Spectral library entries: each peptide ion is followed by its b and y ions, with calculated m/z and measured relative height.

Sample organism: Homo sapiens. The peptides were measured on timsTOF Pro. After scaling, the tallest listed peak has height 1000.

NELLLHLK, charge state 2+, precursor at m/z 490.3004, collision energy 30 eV
260.197(344) = y2
357.177(377) = b3
397.256(1000) = y3
470.261(240) = b4
510.340(214) = y4
583.345(571) = b5
623.424(799) = y5
736.508(688) = y6
865.551(299) = y7

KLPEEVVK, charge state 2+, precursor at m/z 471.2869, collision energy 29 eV
242.186(334) = b2
345.250(123) = y3
474.292(208) = y4
603.335(251) = y5
696.393(173) = b6
700.388(1000) = y6
795.461(52) = b7
813.472(114) = y7

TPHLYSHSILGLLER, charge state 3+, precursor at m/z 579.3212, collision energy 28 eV
336.167(669) = b3
417.246(562) = y3
462.222(808) = b8^2
562.825(731) = y10^2
587.351(1000) = y5
644.356(746) = y11^2
699.346(377) = b6
700.435(354) = y6
813.519(854) = y7
817.954(523) = y14^2
900.551(577) = y8

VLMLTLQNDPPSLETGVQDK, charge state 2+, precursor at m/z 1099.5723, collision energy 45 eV
390.198(604) = y3
546.288(515) = y5
558.332(321) = b5
776.378(455) = y7
799.475(642) = b7
913.518(1000) = b8
976.495(388) = y9
1073.547(172) = y10
1125.597(515) = b10
1170.600(515) = y11
1309.682(269) = b12
1399.670(582) = y13
1551.809(455) = b14

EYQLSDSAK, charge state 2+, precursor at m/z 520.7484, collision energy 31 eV
218.150(360) = y2
420.209(494) = y4
507.241(1000) = y5
620.325(199) = y6
621.288(115) = b5
748.384(444) = y7
911.447(149) = y8

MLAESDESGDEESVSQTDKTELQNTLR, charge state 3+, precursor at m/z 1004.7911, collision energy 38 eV
445.212(355) = b4
532.244(71) = b5
551.814(877) = y9^2
631.352(536) = y5
744.436(426) = y6
776.313(536) = b7
1047.003(400) = y18^2
1075.514(1000) = y19^2
1183.551(484) = y21^2
1241.065(484) = y22^2
1284.581(368) = y23^2
1384.621(510) = y25^2

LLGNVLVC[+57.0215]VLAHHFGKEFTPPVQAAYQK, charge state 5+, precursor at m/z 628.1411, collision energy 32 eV
438.235(1000) = y3
497.308(593) = b5
509.272(500) = y4
580.309(214) = y5
708.367(743) = y6
904.489(279) = y8
1001.541(471) = y9
1028.524(600) = y18^2

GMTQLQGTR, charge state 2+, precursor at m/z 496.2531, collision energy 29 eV
333.188(115) = y3
461.247(291) = y4
574.331(1000) = y5
702.389(559) = y6
803.437(138) = y7
934.477(291) = y8

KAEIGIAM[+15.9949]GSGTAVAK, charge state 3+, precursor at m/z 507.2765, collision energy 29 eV
499.287(182) = b5
546.325(1000) = y6
612.372(357) = b6
633.357(552) = y7
683.409(714) = b7
690.378(234) = y8
696.364(364) = y15^2
837.413(344) = y9

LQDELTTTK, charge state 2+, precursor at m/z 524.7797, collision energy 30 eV
242.150(485) = b2
349.208(562) = y3
450.256(361) = y4
563.340(1000) = y5
692.383(531) = y6
807.409(314) = y7
935.468(263) = y8

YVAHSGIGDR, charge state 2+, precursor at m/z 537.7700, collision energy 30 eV
290.146(342) = y2
517.273(592) = y5
604.305(1000) = y6
741.364(239) = y7
812.401(821) = y8

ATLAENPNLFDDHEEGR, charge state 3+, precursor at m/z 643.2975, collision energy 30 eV
357.213(513) = b4
486.256(333) = b5
559.249(329) = y9^2
616.271(96) = y10^2
627.284(368) = y5
664.797(1000) = y11^2
719.833(140) = b13^2
721.818(667) = y12^2
742.311(346) = y6
786.340(412) = y13^2
821.858(447) = y14^2
857.338(189) = y7
878.400(232) = y15^2
924.479(557) = b9
1004.407(154) = y8
1117.491(312) = y9
1231.534(250) = y10
1328.587(276) = y11

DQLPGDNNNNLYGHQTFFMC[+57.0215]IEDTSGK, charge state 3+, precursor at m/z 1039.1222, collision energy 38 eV
244.093(399) = b2
291.166(584) = y3
357.177(1000) = b3
392.214(357) = y4
454.230(235) = b4
507.241(307) = y5
511.251(407) = b5
520.723(46) = y9^2
626.278(403) = b6
636.284(458) = y6
740.321(248) = b7
749.368(244) = y7
879.385(231) = y15^2
909.398(164) = y8
960.916(277) = y16^2
1017.458(391) = y17^2
1038.464(462) = b18^2
1040.439(420) = y9
1074.480(483) = y18^2
1103.984(231) = b19^2
1131.501(739) = y19^2
1187.507(223) = y10
1188.523(281) = y20^2
1195.534(332) = b11
1245.544(328) = y21^2
1331.568(433) = y23^2
1334.576(177) = y11
1358.597(219) = b12
1362.576(466) = b23^2
1380.095(676) = y24^2
1436.637(723) = y25^2